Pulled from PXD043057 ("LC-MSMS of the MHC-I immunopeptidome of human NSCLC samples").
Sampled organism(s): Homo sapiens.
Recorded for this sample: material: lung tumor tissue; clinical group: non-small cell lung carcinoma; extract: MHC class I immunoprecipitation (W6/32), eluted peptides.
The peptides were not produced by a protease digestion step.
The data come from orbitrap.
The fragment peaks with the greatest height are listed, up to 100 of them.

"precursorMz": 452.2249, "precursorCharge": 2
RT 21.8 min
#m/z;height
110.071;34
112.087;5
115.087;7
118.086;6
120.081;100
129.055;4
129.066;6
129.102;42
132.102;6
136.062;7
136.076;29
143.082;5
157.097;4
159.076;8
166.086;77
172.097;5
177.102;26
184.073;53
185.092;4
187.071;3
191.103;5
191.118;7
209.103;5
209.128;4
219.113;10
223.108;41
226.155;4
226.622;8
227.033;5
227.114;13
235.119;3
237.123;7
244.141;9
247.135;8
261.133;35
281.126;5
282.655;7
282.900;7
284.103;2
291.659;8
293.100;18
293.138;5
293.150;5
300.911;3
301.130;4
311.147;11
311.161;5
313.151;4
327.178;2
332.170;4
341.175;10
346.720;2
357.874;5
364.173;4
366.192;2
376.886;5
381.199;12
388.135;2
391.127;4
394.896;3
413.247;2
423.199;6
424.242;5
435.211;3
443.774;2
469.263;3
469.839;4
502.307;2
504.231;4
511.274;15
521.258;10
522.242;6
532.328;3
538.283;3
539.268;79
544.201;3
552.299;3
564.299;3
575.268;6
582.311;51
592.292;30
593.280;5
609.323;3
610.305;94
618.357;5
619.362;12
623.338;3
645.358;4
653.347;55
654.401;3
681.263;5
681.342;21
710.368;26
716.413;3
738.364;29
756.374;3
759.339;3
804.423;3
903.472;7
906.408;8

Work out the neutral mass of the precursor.
A neutral mass of 902.435 Da follows from (m/z − 1.00728) × 2.

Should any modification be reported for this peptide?
No modifications to list.

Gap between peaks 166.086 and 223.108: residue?
A residue mass of 57.021, that of glycine (G), matches the observed gap of 57.022.

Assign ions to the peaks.
166.086: y1 +F | 223.108: y2 +G | 244.141: b2 +SR | 381.199: b3 +H | 226.622: b4 2+ +A | 539.268: b5 +S | 610.305: b6 +A | 681.342: b7 +A | 341.175: b7 2+ | 738.364: b8 +G | 227.114: b2-NH3 | 364.173: b3-NH3 | 435.211: b4-NH3 | 521.258: b5-H2O | 522.242: b5-NH3 | 261.133: b5-H2O 2+ | 592.292: b6-H2O | 593.280: b6-NH3 | 332.170: b7-H2O 2+ | 511.274: a5 | 582.311: a6 | 653.347: a7 | 710.368: a8 | 115.087: AA-CO internal | 129.066: AG internal | 143.082: AA internal | 159.076: AS internal | 209.103: HA internal | 110.071: Imm-H | 112.087: Imm-R-NH3 | 120.081: Imm-F

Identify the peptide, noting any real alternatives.
SRHASAAGF
Estimated probability: 99%

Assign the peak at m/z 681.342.
What appears at m/z 681.342 is b7, namely the first 7 residues (SRHASAA), charge 1+.

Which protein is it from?
Rho GTPase-activating protein 45 (ARHGAP45, Q92619), residues 69 to 77.

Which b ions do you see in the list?
b2, b3, b4, b5, b6, b7 and b8.

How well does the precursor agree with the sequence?
Error -0.7 ppm vs. calculated m/z 452.2252.